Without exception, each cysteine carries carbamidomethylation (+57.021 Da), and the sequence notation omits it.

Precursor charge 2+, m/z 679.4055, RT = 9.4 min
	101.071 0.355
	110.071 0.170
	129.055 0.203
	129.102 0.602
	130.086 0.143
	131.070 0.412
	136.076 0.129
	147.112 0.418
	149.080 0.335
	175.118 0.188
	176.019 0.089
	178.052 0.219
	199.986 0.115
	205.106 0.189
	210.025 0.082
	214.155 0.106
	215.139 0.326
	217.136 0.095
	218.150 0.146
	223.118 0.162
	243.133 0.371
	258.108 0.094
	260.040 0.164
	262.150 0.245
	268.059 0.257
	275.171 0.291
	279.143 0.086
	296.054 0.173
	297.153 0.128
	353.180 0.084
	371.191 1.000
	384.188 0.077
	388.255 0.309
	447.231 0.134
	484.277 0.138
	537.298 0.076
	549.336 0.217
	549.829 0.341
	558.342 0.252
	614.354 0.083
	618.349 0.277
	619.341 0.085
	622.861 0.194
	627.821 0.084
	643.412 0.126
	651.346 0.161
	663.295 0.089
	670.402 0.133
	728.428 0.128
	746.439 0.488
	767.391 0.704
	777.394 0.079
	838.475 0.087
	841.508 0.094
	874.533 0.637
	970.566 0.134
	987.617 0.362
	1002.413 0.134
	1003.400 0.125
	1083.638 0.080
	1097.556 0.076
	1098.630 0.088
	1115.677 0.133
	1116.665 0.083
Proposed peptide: LEQIKKTELGAK
Conf.: near certain, 99%
Competing matches: n/a
Monoisotopic mass: 1356.7977 Da
Backbone bonds with an ion: 11 of 11
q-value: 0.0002
Organism: Mus musculus
Residues the ladder does not order: none
Fragment assignments:
Imm-Q: 101.07
y1-H2O: 129.10
y1-NH3: 130.09
y1: 147.11
a2: 215.14
y2: 218.15
b2: 243.13
internal EQ: 258.11
y3: 275.17
b3-H2O: 353.18
b3: 371.19
y4: 388.26
b4: 484.28
y10-H2O++: 549.34
y10-NH3++: 549.83
y10++: 558.34
y11-NH3++: 614.35
y6: 618.35
y11++: 622.86
precursor-H2O++: 670.40
y7-H2O: 728.43
y7: 746.44
b7: 841.51
y8: 874.53
y9: 987.62
b9: 1083.64
y10: 1115.68

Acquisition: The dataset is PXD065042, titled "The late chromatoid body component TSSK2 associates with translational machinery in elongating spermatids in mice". The biological source of the sample is Mus musculus. Conditions of this sample: strain: C57BL/6; material: testis lysate; treatment: anti-TSSK2 immunoprecipitation; extract: co-immunoprecipitation on Protein G beads. Proteins were proteolysed with trypsin. Fragmentation: HCD; instrument: Q Exactive HF.